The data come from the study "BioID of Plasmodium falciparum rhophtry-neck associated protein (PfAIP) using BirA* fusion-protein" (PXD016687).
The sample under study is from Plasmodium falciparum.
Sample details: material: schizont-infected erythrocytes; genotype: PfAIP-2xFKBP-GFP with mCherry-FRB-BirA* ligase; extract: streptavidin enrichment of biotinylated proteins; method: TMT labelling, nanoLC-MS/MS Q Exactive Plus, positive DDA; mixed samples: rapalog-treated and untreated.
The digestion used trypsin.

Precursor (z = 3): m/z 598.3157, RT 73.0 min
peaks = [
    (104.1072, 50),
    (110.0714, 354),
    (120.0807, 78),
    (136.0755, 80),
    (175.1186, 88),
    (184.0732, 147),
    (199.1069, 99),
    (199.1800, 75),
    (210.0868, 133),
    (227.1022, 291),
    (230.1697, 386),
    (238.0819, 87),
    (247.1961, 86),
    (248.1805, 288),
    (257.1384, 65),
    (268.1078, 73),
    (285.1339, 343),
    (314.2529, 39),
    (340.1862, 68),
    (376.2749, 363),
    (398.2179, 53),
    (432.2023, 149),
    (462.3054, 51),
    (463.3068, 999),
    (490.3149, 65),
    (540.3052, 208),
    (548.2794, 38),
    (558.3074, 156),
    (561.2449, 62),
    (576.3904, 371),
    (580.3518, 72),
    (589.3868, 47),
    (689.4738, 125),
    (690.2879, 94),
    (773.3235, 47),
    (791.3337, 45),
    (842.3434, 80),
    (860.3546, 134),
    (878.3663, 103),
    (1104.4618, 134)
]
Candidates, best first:
1. FHFEETSPELISK(tmt), probability 99%
Calculated mass: 1791.9246 Da
Intensity explained: 73%
Bonds covered: 10 of 12
Source protein: Glutamate dehydrogenase (gdh, Q9NGT0)
Position in protein: 70-82
Protein's organism: Plasmodium falciparum
Measured neutral mass: 1791.925 Da
Residues whose order the peaks leave open: F1-H2, P8-E9
Labelled peaks: 110.0714: imm(H), 120.0807: imm(F), 199.1069: internal PE-CO, 227.1022: internal PE, 230.1697: cleaved tag, 257.1384: a2, 285.1339: b2, 340.1862: internal PEL, 376.2749: y1, 432.2023: b3, 463.3068: y2, 540.3052: internal PELIS, 561.2449: b4, 576.3904: y3, 689.4738: y4, 690.2879: b5, 773.3235: b6-H2O, 791.3337: b6, 860.3546: b7-H2O, 878.3663: b7, 1104.4618: b9